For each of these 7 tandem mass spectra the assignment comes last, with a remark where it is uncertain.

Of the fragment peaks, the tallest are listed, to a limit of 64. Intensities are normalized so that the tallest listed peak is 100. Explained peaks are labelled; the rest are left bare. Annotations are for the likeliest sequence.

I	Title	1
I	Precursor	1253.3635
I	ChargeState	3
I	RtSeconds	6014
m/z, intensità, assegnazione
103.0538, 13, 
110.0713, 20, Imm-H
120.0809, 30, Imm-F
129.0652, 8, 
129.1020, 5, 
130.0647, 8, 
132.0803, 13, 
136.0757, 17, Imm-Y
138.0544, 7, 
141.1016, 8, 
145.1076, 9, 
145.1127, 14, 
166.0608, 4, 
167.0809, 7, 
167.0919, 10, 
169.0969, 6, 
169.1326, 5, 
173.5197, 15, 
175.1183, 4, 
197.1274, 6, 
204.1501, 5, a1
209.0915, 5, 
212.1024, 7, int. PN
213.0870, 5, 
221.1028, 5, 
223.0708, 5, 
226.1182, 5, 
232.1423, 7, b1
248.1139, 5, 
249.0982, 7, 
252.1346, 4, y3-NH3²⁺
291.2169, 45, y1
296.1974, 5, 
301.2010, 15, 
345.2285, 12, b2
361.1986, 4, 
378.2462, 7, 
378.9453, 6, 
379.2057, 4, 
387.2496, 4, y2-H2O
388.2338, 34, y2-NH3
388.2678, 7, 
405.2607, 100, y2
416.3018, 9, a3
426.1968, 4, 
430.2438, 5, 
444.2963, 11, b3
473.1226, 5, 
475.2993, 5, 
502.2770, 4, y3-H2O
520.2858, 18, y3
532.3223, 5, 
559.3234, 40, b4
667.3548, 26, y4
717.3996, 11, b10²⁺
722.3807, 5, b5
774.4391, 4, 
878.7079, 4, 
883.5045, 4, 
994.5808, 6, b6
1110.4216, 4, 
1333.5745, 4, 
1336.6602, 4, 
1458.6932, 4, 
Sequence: (+144.10)-SIVDYK(+144.10)PNLDLLEQQHQLIQEALIFDNK(+144.10) with an M+1 precursor, 80%; alternatively none of these, 20%
Measured neutral mass: 3757.069 Da (M+1 peak)

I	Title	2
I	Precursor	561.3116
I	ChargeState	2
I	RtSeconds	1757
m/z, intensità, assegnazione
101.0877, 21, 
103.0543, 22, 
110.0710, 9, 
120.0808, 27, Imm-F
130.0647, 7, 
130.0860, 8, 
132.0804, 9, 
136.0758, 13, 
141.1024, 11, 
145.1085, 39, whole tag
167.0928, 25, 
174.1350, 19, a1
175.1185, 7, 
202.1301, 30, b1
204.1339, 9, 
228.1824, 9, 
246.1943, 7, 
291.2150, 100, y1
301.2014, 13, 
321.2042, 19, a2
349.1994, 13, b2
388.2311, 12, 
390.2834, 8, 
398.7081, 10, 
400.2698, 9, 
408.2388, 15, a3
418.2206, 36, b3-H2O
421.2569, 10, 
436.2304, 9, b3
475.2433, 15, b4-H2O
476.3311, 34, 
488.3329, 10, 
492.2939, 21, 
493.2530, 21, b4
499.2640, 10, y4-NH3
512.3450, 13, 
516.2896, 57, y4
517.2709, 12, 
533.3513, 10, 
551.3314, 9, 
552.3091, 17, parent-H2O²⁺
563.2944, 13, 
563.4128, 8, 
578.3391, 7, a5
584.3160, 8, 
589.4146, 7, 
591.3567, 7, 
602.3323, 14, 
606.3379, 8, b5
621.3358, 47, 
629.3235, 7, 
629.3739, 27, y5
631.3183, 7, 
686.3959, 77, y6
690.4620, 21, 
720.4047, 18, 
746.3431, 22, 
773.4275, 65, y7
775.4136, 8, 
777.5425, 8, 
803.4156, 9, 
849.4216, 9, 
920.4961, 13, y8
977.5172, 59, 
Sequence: (+144.10)-GFSGLD(-18.01)GAK(+144.10), 85%; alternatively none of these, 15%
Measured neutral mass: 1120.609 Da | Order taken from the database: D6-A8

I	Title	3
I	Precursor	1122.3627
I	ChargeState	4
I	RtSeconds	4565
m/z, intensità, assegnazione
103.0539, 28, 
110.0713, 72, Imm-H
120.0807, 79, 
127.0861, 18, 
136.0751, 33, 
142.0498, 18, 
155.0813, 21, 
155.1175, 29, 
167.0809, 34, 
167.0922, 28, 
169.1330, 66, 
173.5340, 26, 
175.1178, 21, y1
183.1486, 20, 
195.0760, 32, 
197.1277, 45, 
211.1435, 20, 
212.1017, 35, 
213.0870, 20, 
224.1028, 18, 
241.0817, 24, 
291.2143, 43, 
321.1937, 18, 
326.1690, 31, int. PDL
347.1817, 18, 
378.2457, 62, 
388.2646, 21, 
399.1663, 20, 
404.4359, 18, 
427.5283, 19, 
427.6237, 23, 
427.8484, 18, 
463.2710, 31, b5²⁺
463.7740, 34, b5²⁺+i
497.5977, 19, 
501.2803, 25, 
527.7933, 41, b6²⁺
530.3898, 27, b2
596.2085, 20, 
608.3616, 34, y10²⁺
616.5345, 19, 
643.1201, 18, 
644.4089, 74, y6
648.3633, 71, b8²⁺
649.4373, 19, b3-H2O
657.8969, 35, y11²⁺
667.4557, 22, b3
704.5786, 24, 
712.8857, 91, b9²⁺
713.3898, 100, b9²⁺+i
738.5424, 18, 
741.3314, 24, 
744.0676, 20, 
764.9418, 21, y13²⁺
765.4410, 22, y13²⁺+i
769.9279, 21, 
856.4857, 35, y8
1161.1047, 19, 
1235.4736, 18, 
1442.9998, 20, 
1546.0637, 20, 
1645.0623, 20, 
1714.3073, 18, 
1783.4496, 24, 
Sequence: (+144.10)-K(+144.10)LHEEEIQELQAQIQEQHVQIDVDVSK(+144.10)PDLTAALR with an M+3 precursor, 80%; alternatively none of these, 20%
Measured neutral mass: 4485.422 Da (M+3 peak)

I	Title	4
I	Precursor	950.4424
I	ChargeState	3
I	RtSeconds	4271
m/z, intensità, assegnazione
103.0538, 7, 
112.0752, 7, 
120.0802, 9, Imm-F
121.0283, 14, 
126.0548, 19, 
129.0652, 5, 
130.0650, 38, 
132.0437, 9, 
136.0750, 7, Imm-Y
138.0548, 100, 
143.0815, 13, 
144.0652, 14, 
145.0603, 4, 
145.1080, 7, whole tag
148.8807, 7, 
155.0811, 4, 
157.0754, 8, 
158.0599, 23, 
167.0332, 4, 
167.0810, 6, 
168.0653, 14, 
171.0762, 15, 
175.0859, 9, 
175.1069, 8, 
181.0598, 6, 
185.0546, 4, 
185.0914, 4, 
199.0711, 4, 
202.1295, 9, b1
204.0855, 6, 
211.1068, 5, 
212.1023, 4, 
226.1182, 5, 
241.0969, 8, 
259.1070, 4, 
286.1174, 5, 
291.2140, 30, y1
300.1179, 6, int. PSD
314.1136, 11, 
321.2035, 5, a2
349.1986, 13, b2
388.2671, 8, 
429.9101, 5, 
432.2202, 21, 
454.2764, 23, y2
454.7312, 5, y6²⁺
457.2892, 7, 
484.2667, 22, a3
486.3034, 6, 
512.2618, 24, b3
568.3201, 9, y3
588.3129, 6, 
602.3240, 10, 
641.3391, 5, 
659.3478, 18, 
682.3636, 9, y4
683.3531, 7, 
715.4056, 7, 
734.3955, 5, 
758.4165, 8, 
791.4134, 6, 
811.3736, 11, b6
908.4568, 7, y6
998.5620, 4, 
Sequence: (+144.10)-GFYPSDISVEWESN(+0.98)GQPENNYK(+144.10), 80%; alternatively none of these, 20%
Measured neutral mass: 2848.305 Da

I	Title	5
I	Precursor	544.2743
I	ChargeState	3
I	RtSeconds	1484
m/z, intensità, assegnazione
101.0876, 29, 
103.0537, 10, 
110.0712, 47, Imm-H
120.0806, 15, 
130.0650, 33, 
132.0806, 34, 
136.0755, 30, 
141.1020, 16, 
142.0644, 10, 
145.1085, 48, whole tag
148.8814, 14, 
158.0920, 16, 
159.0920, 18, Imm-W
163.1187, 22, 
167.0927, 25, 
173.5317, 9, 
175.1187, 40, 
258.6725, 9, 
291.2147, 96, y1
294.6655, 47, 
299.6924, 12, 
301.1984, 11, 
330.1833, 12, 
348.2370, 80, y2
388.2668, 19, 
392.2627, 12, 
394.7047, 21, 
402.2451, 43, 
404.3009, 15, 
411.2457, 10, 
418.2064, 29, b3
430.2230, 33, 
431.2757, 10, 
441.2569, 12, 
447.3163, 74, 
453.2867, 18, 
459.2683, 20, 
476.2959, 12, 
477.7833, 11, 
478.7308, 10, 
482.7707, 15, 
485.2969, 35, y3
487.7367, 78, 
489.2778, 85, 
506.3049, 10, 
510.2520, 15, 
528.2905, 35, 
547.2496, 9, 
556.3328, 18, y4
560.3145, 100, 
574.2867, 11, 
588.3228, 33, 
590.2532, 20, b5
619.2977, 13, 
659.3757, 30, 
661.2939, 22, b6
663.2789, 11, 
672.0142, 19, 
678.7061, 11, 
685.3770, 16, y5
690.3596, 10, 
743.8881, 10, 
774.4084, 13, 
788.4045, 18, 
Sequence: (+144.10)-ASN(+0.98)GDAWVEAHGK(+144.10), 95%
Measured neutral mass: 1629.801 Da | Order taken from the database: A1-N3, G4-D5, W7-V8

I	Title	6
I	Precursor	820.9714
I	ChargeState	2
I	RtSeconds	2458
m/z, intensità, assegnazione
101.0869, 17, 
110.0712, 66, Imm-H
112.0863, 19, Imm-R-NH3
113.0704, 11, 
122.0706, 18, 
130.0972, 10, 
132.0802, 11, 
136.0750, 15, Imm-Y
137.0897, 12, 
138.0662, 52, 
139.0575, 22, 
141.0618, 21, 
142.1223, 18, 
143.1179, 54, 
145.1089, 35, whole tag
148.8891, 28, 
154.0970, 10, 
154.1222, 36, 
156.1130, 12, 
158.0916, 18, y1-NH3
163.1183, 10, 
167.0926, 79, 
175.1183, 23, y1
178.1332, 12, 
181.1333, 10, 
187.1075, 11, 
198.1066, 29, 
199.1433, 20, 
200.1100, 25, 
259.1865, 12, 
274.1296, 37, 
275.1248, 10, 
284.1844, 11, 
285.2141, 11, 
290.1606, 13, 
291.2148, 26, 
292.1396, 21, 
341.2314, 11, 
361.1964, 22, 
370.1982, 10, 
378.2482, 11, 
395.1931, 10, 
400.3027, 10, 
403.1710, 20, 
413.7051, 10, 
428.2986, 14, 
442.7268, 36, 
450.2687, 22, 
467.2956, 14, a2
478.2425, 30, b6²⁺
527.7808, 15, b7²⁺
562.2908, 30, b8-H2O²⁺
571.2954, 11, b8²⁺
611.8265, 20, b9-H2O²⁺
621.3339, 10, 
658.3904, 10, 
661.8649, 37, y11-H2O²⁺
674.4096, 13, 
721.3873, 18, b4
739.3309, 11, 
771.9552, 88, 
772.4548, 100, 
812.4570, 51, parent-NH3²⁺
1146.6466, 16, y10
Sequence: (+144.10)-RH(+57.02)PEYAVSVLLR, 75%; alternatively none of these, 25%
Measured neutral mass: 1639.928 Da

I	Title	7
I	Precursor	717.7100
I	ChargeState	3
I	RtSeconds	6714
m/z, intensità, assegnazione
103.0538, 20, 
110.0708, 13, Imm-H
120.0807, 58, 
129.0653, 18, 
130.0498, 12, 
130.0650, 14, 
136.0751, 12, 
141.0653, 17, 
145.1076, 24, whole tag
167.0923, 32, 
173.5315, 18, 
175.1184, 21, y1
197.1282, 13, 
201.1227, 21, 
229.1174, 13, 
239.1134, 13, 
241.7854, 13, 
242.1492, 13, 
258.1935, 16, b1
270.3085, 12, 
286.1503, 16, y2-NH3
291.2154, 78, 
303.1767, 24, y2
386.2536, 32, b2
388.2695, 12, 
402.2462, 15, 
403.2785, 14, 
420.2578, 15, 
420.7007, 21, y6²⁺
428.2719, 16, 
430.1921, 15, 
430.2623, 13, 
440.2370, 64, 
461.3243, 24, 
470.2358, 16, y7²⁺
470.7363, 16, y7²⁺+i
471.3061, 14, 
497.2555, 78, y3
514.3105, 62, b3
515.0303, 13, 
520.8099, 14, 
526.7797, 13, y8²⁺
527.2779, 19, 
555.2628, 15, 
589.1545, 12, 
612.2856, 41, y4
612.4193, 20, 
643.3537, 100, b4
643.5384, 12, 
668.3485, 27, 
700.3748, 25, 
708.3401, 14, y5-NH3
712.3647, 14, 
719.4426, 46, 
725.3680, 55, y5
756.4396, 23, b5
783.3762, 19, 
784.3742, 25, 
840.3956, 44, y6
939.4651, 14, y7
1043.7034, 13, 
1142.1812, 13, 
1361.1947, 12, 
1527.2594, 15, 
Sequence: (+144.10)-LQQELDDLLVDLDH(+57.02)QR, 65%; alternatively (+144.10)-LQQELDDLLVDLD(+57.02)HQR, 5%; alternatively none of these, 30%
Measured neutral mass: 2150.108 Da

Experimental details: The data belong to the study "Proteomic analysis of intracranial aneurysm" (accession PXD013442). Sampled organism(s): Homo sapiens. Experimental condition: material: brain vessel tissue; groups in itraq mix: control and three intracranial aneurysm subgroups (pooled). Digested with trypsin. Spectra from LTQ Orbitrap, fragmentation method HCD.